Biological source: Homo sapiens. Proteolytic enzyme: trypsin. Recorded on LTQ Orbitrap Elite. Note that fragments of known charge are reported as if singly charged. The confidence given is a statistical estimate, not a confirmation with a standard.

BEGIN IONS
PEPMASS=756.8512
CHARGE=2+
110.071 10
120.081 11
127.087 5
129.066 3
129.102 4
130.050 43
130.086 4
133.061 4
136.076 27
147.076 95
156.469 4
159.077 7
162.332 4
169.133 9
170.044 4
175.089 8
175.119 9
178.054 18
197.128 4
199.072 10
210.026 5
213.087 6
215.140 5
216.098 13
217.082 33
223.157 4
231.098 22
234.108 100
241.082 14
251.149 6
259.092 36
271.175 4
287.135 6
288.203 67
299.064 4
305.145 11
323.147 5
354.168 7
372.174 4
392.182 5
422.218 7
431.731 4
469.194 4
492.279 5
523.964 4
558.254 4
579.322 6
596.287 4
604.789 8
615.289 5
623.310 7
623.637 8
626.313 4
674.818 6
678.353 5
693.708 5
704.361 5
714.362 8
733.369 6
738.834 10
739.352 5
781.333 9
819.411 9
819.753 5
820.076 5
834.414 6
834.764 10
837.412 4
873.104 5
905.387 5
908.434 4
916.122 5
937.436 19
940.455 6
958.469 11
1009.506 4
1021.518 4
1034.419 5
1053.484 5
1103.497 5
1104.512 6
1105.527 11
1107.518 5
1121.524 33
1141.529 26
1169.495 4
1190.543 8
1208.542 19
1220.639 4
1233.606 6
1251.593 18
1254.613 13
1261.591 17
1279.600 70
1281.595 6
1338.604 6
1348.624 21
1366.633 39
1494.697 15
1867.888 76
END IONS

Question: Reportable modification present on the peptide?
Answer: No modifications to list.

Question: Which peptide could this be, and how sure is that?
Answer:
1. EELGFRPEYSASQ 99%

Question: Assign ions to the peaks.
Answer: 234.108 y2, 147.076 y1, 1279.600 b11, 130.050 y1-NH3, 1366.633 b12, 259.092 b2, 217.082 y2-NH3, 1121.524 b9, 136.076 imm. Y, 1141.529 y10, 231.098 a2, 1348.624 b12-H2O, 937.436 y8, 1208.542 b10, 1251.593 a11, 1261.591 b11-H2O, 241.082 b2-H2O, 216.098 y2-H2O, 1254.613 y11, 120.081 imm. F, 958.469 b8, 305.145 y3, 781.333 y7, 1190.543 b10-H2O, 714.362 b6-H2O, 604.789 b10 2+, 354.168 b3-H2O, 159.077 internal SA, 940.455 b8-H2O, 1104.512 b9-NH3, 287.135 y3-H2O, 674.818 b12-H2O 2+, 1103.497 b9-H2O, 392.182 y4, 372.174 b3, 558.254 b5-H2O, 129.066 y1-H2O